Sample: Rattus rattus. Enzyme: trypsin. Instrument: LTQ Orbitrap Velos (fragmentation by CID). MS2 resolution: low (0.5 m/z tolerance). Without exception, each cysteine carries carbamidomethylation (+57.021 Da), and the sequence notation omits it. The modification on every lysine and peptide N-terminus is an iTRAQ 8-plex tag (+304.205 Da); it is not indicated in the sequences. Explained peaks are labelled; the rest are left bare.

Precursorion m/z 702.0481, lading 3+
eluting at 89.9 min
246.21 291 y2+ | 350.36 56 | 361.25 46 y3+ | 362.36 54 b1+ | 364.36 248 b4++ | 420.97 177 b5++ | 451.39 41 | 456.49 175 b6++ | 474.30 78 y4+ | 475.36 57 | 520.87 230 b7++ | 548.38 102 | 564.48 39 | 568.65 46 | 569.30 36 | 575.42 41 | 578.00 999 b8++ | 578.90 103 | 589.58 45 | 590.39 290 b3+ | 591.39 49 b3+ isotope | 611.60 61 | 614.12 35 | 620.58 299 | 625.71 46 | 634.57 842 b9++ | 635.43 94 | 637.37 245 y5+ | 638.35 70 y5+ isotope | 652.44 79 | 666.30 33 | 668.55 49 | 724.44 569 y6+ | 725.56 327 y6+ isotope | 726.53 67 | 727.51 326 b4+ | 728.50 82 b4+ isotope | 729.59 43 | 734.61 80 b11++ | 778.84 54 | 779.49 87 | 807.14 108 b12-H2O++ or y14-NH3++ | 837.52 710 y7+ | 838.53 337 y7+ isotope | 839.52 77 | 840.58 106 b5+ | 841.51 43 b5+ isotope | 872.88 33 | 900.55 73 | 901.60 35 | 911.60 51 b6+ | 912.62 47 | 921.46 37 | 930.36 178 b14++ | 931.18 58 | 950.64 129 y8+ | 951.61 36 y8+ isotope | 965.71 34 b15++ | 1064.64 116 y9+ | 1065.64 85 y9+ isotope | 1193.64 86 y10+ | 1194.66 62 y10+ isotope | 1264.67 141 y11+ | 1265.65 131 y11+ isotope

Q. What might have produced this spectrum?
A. GLDHIAENILSYLDAR
Confidence in the match: high